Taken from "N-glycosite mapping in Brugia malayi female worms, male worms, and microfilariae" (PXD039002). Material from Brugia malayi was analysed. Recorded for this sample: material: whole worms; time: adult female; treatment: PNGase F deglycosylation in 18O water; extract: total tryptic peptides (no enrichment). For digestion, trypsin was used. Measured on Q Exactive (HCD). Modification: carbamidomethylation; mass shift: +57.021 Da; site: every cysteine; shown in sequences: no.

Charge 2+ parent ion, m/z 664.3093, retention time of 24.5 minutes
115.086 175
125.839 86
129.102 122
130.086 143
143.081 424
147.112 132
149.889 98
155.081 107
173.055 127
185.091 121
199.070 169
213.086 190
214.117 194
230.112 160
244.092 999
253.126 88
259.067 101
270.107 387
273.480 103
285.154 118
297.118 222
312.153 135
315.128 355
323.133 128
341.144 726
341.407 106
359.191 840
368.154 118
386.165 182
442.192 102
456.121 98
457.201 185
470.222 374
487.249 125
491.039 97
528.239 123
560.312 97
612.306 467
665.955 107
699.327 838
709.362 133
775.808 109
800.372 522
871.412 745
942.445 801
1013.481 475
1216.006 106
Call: GDAAAAATPDQPDK, near certain, 99%
Theoretical neutral mass: 1326.6052 Da
Mass error: -0.8 ppm
Matched intensity: 77%
Bond coverage: 10 of 13
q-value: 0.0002
Precursor neutral mass: 1326.604 Da
Fragment matches: 147.112: y(1), 359.191: y(3), 487.249: y(4), 699.327: y(6), 800.372: y(7), 871.412: y(8), 942.445: y(9), 1013.481: y(10), 173.055: b(2), 244.092: b(3), 315.128: b(4), 386.165: b(5), 457.201: b(6), 528.239: b(7), 129.102: y(1)-18, 130.086: y(1)-17, 470.222: y(4)-17, 297.118: b(4)-18, 368.154: b(5)-18, 115.086: int. AA-28, 143.081: int. AA, 185.091: int. PD-28, 213.086: int. PD, 214.117: int. AAA, 285.154: int. AAAA, 341.144: int. PDQ, 442.192: int. TPDQ